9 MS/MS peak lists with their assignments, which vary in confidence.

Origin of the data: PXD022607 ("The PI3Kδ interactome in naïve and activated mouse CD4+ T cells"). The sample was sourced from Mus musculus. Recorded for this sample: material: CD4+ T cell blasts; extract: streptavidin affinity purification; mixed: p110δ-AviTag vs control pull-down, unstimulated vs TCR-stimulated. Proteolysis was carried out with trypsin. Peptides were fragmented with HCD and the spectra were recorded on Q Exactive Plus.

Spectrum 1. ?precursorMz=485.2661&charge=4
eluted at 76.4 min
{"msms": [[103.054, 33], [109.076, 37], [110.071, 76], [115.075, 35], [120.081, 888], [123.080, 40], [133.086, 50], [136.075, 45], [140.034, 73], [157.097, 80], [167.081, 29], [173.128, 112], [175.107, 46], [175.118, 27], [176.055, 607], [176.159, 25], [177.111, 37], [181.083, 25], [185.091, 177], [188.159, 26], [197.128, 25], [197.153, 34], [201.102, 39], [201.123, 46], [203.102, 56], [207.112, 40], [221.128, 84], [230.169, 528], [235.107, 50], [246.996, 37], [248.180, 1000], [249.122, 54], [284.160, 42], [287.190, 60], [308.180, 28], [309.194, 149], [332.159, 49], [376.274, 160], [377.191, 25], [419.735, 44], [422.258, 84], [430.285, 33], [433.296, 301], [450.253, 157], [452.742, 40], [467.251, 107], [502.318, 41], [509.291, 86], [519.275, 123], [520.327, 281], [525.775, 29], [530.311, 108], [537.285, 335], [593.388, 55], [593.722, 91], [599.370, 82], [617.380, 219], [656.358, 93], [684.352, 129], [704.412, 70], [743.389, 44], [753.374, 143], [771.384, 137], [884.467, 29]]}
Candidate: (tmt)-GYSFSLTTFSPSGK(tmt) with an M+1 precursor
Confidence in the match: very high, 99%
Formula: C84[13C]8H139N17[15N]2O26
Monoisotopic mass: 1936.0348 Da
From protein: Proteasome subunit alpha type-2 (Psma2, P49722)
Residues: 5-18
Taxon: Mus musculus
Observed mass: 1937.035 Da (M+1 peak)
Annotation: y1 (376.274) | y2 (433.296) | y3 (520.327) | y4 (617.380) | y4^2 (309.194) | y5 (704.412) | b1 (287.190) | b2 (450.253) | b3 (537.285) | b4 (684.352) | b5 (771.384) | b6 (884.467) | y3-H2O (502.318) | y4-H2O (599.370) | b3-H2O (519.275) | b5-H2O (753.374) | a2 (422.258) | a3 (509.291) | a4 (656.358) | a5 (743.389) | int(SP-CO) (157.097) | int(SP-H2O) (167.081) | int(SL-CO) (173.128) | int(TT-CO) (175.107) | int(SP) (185.091) | int(SL) (201.123) | int(TT) (203.102) | int(SF-CO) (207.112) | int(TF-CO) (221.128) | int(SF) (235.107) | int(TF) (249.122) | int(FSP) (332.159) | imm F (120.081) | imm Y (136.075) | intact tag (230.169)

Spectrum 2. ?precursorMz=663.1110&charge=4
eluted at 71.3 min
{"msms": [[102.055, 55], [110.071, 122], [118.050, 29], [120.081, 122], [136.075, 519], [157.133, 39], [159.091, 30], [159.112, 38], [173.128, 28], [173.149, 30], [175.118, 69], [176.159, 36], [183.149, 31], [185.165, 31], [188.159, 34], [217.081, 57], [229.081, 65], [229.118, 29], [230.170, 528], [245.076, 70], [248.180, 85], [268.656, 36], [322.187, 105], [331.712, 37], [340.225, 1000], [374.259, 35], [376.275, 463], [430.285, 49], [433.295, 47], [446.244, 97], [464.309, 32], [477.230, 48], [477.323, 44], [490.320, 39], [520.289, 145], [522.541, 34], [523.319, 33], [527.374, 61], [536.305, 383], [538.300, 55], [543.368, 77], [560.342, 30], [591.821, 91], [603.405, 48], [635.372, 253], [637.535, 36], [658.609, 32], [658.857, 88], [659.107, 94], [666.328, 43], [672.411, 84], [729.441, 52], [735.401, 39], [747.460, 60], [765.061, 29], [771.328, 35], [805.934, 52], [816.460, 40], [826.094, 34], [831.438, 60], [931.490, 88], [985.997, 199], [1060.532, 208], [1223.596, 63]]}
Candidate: (tmt)-TDLEK(tmt)DIISDTSGDFRK(tmt) with a sodium ion in place of a proton (+21.982 Da); the site is not settled
Confidence in the match: low, 40%
Observed mass: 2648.415 Da
Annotation: y1 (376.275) | y3^2 (340.225) | y7^2 (520.289) | y15^3 (735.401) | b2 (446.244) | b5^2 (523.319) | b6^2 (591.821) | b10^2 (805.934) | b14^2 (985.997) | y3-NH3^2 (331.712) | precursor-H2O^4 (658.609) | precursor-NH3^4 (658.857) | imm E (102.055) | imm F (120.081) | intact tag (230.170) | precursor-NH3^4 13C (659.107)

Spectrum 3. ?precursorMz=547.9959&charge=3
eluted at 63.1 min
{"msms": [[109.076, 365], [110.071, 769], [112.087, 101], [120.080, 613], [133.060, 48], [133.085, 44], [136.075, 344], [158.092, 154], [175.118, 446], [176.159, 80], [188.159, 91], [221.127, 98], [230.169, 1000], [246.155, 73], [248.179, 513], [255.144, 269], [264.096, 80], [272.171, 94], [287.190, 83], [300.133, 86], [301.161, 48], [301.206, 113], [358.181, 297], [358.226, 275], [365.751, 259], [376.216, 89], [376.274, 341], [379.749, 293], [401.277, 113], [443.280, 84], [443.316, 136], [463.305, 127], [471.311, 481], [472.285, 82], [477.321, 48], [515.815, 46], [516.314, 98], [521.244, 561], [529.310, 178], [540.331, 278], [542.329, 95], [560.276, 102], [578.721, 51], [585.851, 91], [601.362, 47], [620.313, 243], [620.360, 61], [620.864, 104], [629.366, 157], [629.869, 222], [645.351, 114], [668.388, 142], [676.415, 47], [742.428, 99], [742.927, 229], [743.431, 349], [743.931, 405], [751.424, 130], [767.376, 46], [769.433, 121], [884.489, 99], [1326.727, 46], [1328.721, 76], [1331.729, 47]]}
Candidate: (tmt)-GNK(tmt)PW(ox)ISLPR
Confidence in the match: moderate, 70%
Other possibilities: (tmt)-GNK(tmt)P(ox)WISLPR - very low, 5%
The peaks do not settle the modification site.
Observed mass: 1640.966 Da
Annotation (first sequence): y1 (175.118) | y2 (272.171) | y4 (472.285) | y7 (884.489) | b1 (287.190) | b3^2 (379.749) | b5^2 (529.310) | b6^2 (585.851) | b7^2 (629.366) | y1-NH3 (158.092) | y2-NH3 (255.144) | y6-H2O (769.433) | b7-H2O^2 (620.360) | imm R-NH3 (112.087) | intact tag (230.169) | b7^2 13C (629.869)

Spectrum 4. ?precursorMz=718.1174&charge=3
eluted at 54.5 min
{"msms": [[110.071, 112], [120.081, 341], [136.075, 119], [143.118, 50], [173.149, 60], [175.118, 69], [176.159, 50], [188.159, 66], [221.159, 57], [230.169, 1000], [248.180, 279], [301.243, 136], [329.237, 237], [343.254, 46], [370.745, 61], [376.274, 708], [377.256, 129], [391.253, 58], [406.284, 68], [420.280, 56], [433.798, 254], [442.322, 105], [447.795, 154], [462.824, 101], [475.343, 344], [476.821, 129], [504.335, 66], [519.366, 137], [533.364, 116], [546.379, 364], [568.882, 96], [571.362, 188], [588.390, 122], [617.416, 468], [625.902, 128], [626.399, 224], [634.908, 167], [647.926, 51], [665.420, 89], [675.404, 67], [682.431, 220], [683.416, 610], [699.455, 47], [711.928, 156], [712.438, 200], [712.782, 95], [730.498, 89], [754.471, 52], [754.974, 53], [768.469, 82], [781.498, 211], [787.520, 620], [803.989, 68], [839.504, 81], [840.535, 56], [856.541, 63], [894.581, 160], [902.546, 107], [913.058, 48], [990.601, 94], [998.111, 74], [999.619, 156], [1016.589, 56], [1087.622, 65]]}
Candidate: no confident match
Observed mass: 2151.330 Da

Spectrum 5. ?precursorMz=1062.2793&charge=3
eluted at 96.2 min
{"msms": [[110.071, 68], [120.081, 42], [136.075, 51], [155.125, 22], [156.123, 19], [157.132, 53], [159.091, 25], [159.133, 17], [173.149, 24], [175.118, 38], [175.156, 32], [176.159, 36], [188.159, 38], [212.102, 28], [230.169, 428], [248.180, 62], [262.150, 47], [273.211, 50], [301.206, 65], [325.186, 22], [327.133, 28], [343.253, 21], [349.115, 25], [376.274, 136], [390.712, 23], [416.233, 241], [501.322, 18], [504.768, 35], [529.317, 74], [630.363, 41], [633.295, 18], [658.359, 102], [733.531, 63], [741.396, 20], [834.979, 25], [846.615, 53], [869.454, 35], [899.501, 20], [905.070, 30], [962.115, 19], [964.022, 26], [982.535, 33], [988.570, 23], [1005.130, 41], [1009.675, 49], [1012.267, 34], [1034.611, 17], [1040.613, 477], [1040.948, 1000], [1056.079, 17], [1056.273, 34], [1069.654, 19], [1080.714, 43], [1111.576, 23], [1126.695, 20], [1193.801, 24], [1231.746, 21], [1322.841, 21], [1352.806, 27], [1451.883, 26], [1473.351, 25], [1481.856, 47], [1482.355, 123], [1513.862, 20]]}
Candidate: (tmt)-ADLEM(ox)QIESLK(tmt)EELAYLK(tmt)K(tmt) with an M+1 precursor
Confidence in the match: very high, 98%
Formula: C132[13C]16H247N27[15N]4O42S
Monoisotopic mass: 3182.8284 Da
Observed mass: 3183.816 Da (M+1 peak)
Annotation: y1 (376.274) | y2 (733.531) | y3 (846.615) | y4 (1009.675) | y5 (1080.714) | y6 (1193.801) | y7 (1322.841) | y8 (1451.883) | y9^2 (905.070) | y11^2 (1005.130) | y12^2 (1069.654) | b1 (301.206) | b2 (416.233) | b3 (529.317) | b4 (658.359) | b5-CH4SO (741.396) | b6-CH4SO (869.454) | b7-CH4SO (982.535) | b8-CH4SO (1111.576) | a1 (273.211) | a3 (501.322) | a4 (630.363) | precursor-CH4SO^3 (1040.613) | precursor-NH3^3 (1056.273) | imm Y (136.075) | intact tag (230.169) | precursor-CH4SO^3 13C (1040.948)

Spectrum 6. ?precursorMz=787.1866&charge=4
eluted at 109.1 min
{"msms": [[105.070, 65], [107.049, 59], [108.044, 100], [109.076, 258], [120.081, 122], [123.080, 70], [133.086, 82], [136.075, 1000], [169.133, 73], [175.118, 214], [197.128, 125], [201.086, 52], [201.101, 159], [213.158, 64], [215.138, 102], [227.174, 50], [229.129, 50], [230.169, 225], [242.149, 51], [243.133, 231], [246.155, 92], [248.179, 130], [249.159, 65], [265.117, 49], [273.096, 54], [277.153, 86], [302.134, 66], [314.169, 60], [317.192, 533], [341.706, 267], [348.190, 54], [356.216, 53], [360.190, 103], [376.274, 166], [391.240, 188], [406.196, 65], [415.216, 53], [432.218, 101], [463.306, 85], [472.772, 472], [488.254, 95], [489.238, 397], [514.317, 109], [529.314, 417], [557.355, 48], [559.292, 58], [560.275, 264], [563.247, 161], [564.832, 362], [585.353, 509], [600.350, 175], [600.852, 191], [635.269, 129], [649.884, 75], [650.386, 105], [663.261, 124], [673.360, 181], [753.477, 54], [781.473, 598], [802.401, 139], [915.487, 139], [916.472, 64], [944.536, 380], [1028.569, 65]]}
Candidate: (tmt)-VGAGAPVYLAAVLEYLTAEILELAGN(deam)AAR
Confidence in the match: very high, 99%
Formula: C141[13C]4H234N33[15N]O43
Monoisotopic mass: 3144.7274 Da
Precursor error: -3.2 ppm
Observed mass: 3144.717 Da
Annotation: y1 (175.118) | y2 (246.155) | y3 (317.192) | y4 (432.218) | y5 (489.238) | y6 (560.275) | y7 (673.360) | y8 (802.401) | y9 (915.487) | y10 (1028.569) | b4 (514.317) | b5 (585.353) | b7 (781.473) | b8 (944.536) | y2-NH3 (229.129) | a5 (557.355) | a7 (753.477) | int(PV-CO) (169.133) | int(PV) (197.128) | int(AE) (201.086) | int(VL) (213.158) | int(LT) (215.138) | int(IL) (227.174) | int(AAV) (242.149) | int(LE) (243.133) | int(YL-CO) (249.159) | int(YL) (277.153) | int(TAE) (302.134) | int(AEI) (314.169) | int(YLA) (348.190) | int(EIL) (356.216) | int(PVY) (360.190) | int(LEY) (406.196) | int(LTAE) (415.216) | imm Y (136.075) | intact tag (230.169)

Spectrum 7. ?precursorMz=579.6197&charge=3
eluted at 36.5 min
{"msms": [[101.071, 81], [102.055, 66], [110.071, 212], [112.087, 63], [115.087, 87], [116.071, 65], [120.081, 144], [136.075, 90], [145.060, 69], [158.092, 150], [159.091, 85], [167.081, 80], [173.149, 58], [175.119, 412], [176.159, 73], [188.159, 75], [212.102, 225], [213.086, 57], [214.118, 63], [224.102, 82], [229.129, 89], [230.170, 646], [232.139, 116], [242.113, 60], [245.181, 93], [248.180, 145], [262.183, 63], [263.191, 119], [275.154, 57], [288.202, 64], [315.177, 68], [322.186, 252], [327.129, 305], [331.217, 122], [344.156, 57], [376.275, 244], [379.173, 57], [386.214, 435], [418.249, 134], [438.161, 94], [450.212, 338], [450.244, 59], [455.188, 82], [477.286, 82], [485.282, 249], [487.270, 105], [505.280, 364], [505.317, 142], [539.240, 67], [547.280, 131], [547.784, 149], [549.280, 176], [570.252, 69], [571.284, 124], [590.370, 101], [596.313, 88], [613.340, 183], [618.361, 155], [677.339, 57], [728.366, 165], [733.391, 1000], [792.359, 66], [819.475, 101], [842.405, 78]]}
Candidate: (tmt)-TSSLDPNDQVAM(ox)GR with an M+1 precursor
Confidence in the match: very high, 99%
Formula: C67[13C]4H119N20[15N]O27S
Monoisotopic mass: 1734.8410 Da
From protein: Protein AATF (Aatf, Q9JKX4)
Residues: 442-455
Taxon: Mus musculus
Observed mass: 1735.837 Da (M+1 peak)
Annotation: y1 (175.119) | y2 (232.139) | y3 (379.173) | y4 (450.212) | y5 (549.280) | y6 (677.339) | y7 (792.359) | b1 (331.217) | b2 (418.249) | b3 (505.280) | b4 (618.361) | b5 (733.391) | y1-NH3 (158.092) | y3-CH4SO (315.177) | y4-CH4SO (386.214) | y5-CH4SO (485.282) | y6-CH4SO (613.340) | y7-CH4SO (728.366) | y8-CH4SO (842.405) | b3-H2O (487.270) | a3 (477.286) | a4 (590.370) | int(DPN) (327.129) | int(PNDQ) (455.188) | imm Q (101.071) | imm R-NH3 (112.087) | intact tag (230.170)

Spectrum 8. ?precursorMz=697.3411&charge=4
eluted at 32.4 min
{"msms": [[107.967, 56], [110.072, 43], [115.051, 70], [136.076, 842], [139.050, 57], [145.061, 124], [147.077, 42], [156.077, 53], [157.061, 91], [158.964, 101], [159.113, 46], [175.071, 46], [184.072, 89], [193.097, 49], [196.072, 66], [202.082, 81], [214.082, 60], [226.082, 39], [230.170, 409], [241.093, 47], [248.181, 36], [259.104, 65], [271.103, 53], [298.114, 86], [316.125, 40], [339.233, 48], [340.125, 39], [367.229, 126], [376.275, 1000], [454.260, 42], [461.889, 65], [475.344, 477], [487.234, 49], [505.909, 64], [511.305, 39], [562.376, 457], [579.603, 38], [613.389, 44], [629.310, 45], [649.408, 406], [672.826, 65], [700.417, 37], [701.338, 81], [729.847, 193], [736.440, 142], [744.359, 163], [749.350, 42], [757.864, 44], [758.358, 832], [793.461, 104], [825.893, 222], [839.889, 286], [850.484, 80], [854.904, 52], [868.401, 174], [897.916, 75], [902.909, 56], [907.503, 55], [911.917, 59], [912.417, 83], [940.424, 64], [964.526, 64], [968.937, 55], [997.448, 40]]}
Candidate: (tmt)-HSSGGGSR(me)GGSSSGGGYGSGGGGSSSVK(tmt)
Confidence in the match: moderate, 75%
Observed mass: 2785.335 Da
Annotation: y1 (376.275) | y2 (475.344) | y3 (562.376) | y4 (649.408) | y5 (736.440) | y6 (793.461) | y7 (850.484) | y8 (907.503) | y9 (964.526) | b1 (367.229) | b2 (454.260) | b12^2 (629.310) | b13^2 (672.826) | b14^2 (701.338) | b15^2 (729.847) | b16^2 (758.358) | b16^3 (505.909) | b17^2 (839.889) | b18^2 (868.401) | b19^2 (911.917) | b20^2 (940.424) | b21^2 (968.937) | b22^2 (997.448) | b19-H2O^2 (902.909) | a1 (339.233) | int(GG) (115.051) | int(SG) (145.061) | int(SS-CO) (147.077) | int(SS-H2O) (157.061) | int(SS) (175.071) | int(SGG-H2O) (184.072) | int(SGG) (202.082) | int(SGGG) (259.104) | imm H (110.072) | imm Y (136.076) | intact tag (230.170) | b19^2 13C (912.417)

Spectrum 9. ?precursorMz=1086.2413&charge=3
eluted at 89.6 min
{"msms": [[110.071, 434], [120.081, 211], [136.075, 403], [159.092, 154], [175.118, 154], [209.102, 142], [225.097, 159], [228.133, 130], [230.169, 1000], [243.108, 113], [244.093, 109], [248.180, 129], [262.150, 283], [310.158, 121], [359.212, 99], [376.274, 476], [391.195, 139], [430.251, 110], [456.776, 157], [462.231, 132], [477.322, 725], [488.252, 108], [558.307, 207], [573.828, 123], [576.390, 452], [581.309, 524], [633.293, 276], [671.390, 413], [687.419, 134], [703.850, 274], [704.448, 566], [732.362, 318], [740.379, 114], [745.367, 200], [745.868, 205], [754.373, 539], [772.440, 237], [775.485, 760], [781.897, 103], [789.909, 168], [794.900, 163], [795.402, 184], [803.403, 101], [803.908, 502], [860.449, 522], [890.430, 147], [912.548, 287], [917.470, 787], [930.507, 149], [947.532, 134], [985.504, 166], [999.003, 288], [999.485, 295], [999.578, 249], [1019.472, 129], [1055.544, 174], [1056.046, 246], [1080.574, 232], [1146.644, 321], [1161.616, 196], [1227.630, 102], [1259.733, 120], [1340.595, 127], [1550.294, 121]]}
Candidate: (tmt)-EENK(tmt)SDMNTVLNYIFSHAQVTK(tmt) with an M+1 precursor
Confidence in the match: very high, 99%
Formula: C135[13C]12H234N33[15N]3O44S
Monoisotopic mass: 3254.7214 Da
From protein: Acetyl-CoA carboxylase 1 (Acaca, Q5SWU9)
Residues: 1014-1035
Taxon: Mus musculus
Observed mass: 3255.702 Da (M+1 peak)
Annotation: y1 (376.274) | y2 (477.322) | y3 (576.390) | y4 (704.448) | y5 (775.485) | y6 (912.548) | y6^2 (456.776) | y7 (999.578) | y8 (1146.644) | y8^2 (573.828) | y9 (1259.733) | b1 (359.212) | b2 (488.252) | b6 (1161.616) | b6^2 (581.309) | b8^2 (703.850) | b9^2 (754.373) | b10^2 (803.908) | b11^2 (860.449) | b12^2 (917.470) | b13^2 (999.003) | b14^2 (1055.544) | y4-NH3 (687.419) | b9-H2O^2 (745.367) | b9-NH3^2 (745.868) | b10-H2O^2 (794.900) | b10-NH3^2 (795.402) | int(HA) (209.102) | int(SH) (225.097) | int(LN) (228.133) | int(EN) (244.093) | int(LNY) (391.195) | imm H (110.071) | imm F (120.081) | imm Y (136.075) | intact tag (230.169) | b14^2 13C (1056.046)